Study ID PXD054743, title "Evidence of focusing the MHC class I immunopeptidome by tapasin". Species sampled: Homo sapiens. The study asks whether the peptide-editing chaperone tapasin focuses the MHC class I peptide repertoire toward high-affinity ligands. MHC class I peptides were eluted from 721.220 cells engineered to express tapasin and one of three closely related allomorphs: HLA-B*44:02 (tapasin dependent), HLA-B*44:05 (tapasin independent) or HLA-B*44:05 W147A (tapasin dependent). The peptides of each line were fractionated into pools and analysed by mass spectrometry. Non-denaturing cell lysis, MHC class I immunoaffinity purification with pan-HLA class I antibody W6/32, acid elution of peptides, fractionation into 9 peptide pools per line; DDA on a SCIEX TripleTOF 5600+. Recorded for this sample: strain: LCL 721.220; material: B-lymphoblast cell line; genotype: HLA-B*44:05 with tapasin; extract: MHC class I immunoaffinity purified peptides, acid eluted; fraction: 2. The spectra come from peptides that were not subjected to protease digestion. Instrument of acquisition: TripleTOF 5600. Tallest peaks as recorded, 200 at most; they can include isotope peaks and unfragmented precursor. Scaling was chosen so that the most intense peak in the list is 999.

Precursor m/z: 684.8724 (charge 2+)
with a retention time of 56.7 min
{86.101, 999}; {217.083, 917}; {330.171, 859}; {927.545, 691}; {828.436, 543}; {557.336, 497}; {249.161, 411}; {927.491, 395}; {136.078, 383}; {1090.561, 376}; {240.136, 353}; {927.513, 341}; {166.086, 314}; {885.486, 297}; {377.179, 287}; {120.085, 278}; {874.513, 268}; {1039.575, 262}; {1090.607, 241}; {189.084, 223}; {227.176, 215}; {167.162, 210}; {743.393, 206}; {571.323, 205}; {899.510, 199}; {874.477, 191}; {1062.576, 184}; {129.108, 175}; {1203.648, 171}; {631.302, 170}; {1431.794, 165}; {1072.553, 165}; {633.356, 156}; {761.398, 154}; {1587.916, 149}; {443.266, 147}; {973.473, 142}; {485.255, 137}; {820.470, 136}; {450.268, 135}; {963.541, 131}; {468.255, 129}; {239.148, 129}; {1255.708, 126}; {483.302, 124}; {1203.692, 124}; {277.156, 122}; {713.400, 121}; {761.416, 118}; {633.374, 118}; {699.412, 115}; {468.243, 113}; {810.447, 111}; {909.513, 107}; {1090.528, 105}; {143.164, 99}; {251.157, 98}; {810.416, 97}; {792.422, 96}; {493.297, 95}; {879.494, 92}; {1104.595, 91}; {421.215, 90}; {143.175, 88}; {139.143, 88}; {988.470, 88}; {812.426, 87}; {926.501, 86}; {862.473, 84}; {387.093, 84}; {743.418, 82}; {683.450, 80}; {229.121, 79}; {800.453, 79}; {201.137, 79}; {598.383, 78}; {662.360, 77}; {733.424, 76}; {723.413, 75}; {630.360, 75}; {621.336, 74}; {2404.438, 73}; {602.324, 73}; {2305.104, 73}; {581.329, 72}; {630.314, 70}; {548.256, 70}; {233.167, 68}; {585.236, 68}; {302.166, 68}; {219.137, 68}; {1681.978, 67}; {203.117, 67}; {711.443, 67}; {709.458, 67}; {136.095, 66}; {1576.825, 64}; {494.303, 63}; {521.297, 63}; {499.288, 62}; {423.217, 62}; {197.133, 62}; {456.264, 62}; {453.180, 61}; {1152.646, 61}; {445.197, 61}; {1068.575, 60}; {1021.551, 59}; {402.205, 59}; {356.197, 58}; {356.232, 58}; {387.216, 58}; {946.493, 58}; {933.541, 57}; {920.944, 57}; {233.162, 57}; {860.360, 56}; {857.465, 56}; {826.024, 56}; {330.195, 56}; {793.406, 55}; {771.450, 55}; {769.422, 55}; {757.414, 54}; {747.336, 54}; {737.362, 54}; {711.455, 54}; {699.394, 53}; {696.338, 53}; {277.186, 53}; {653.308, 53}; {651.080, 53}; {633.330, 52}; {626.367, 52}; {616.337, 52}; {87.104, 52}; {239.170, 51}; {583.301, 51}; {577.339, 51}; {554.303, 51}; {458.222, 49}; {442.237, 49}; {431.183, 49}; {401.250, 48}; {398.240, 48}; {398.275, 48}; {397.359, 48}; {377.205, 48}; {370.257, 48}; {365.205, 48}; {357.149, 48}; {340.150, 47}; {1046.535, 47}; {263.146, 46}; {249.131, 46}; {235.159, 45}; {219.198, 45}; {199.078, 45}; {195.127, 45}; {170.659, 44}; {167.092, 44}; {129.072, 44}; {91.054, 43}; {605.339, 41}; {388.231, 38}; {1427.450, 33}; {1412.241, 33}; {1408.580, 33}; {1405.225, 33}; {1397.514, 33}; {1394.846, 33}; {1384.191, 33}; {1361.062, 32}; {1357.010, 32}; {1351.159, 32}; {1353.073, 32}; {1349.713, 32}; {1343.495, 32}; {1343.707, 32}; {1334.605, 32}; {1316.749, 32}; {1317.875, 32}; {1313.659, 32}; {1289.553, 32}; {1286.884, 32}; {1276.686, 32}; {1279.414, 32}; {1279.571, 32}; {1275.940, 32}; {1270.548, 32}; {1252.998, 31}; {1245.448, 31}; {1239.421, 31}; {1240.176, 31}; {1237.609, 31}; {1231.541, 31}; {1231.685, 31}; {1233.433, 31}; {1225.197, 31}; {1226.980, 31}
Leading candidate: SEILQKEVYLF
Estimated probability: 99%
Theoretical neutral mass: 1367.7337 Da
Precursor error: -2.5 ppm
Intensity explained: 25%
Bond coverage: 8 of 10
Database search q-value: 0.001
Source protein: Vacuolar protein sorting-associated protein 45 (VPS45, Q9NRW7)
Position in protein: 42-52
Measured neutral mass: 1367.730 Da
Order not fixed by the main ion series: S1-E2, Q5-K6
Assignments: 166.086 (y1), 442.237 (y3), 926.501 (y7), 1039.575 (y8), 1152.646 (y9), 217.083 (b2), 330.171 (b3), 699.412 (b6), 828.436 (b7), 927.513 (b8), 1090.561 (b9), 1203.648 (b10), 602.324 (b10^2+), 1021.551 (y8-18), 810.447 (b7-18), 909.513 (b8-18), 1072.553 (b9-18), 189.084 (a2), 302.166 (a3), 800.453 (a7), 1062.576 (a9), 499.288 (LQKE internal), 136.078 (imm(Y))